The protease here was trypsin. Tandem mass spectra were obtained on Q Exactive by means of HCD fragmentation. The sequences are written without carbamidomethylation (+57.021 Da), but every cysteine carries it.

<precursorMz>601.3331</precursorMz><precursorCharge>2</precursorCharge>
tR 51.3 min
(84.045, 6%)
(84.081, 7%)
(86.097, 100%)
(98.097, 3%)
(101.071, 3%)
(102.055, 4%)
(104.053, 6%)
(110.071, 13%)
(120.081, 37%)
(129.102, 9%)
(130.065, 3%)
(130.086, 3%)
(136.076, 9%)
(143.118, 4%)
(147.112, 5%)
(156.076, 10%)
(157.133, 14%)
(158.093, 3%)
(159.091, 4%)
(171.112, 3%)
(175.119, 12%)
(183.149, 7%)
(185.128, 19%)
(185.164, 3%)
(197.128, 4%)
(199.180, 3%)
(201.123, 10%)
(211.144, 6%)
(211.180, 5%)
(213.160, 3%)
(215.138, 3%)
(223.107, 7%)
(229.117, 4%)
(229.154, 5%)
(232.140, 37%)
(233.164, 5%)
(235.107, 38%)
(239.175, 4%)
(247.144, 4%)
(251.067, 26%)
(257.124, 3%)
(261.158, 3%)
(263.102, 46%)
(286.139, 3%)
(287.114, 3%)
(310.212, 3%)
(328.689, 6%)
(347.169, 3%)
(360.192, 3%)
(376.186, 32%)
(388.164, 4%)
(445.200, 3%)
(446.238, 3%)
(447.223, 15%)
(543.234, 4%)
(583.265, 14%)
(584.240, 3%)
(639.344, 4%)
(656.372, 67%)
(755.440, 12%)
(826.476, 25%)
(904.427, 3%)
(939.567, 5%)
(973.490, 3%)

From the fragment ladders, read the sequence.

With m/z 601.3331 and charge 2+, the precursor has a neutral mass of 1200.652 Da.

y series, read from the C-terminus, beginning at water plus a proton (19.018):
y1 175.119: +156.101 = R
y2 232.140: +57.021 = G
y3 347.169: +115.029 = D
y4 446.238: +99.069 = V
y6 656.372: +210.134 = a gap that could be L/I + P
y7 755.440: +99.068 = V
y8 826.476: +71.036 = A
y9 939.567: +113.091 = L/I
MH+ - last y ion: 262.09 = a gap that could be D + F, or M + M

From the N-terminus, the b series, with one proton (1.007) as its origin:
b2 263.102: +262.095 = a gap that could be D + F, or M + M
b3 376.186: +113.084 = L/I
b4 447.223: +71.037 = A

Together the steps give [262.095]LAV[210.134]VDGR, with each open stretch written as its mass. Each L may be isoleucine.

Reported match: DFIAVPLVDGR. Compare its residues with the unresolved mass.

262.095: DF, 262.095 by calculation
210.134: PL, 210.137 by calculation
The peptide's calculated mass is 1200.650 Da.

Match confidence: high, 99%
Assignments: imm(L/I) 86.097; imm(F) 120.081; internal-AV-28 143.118; internal-IA-28 157.133; y1-17 158.093; internal-AV 171.112; y1 175.119; internal-PL-28 183.149; internal-IA 185.128; internal-LV-28 185.164; internal-VP 197.128; internal-PL 211.144; internal-LV 213.160; y2 232.140; internal-FI-28 233.164; a2 235.107; internal-FI 261.158; b2 263.102; internal-VPL 310.212; y6(2+) 328.689; y3 347.169; b3 376.186; y4 446.238; b4 447.223; y6-17 639.344; y6 656.372; y7 755.440; y8 826.476; y9 939.567